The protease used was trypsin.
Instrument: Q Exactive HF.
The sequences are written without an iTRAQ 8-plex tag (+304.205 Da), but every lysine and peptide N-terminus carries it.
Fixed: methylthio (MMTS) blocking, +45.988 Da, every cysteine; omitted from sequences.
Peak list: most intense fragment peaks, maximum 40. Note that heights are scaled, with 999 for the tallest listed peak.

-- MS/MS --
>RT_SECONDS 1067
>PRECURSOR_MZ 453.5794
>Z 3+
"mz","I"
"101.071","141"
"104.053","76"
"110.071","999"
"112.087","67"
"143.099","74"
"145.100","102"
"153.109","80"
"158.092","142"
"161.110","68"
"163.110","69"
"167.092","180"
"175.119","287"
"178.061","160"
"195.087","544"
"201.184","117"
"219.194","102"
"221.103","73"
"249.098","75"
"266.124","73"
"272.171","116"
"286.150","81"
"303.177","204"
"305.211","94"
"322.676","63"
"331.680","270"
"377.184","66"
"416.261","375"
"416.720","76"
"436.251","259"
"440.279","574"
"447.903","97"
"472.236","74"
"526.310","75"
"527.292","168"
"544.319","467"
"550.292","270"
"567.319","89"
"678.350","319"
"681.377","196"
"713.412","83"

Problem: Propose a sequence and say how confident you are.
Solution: {"MNQHQLGAR": 0.99}

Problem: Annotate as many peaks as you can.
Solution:
ion	m/z
Q immonium	101.071
M immonium	104.053
H immonium	110.071
R-NH3 immonium	112.087
y1-NH3	158.092
y1	175.119
internal QH	266.124
y3-NH3	286.150
y3	303.177
cleaved tag	305.211
y4	416.261
b1	436.251
p-NH3+++	447.903
b5++	472.236
y5-NH3	527.292
y5	544.319
b2	550.292
b3	678.350
y6	681.377

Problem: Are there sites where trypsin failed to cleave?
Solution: None.

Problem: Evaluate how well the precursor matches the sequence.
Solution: A theoretical m/z of 453.5803 puts the error at -2.0 ppm.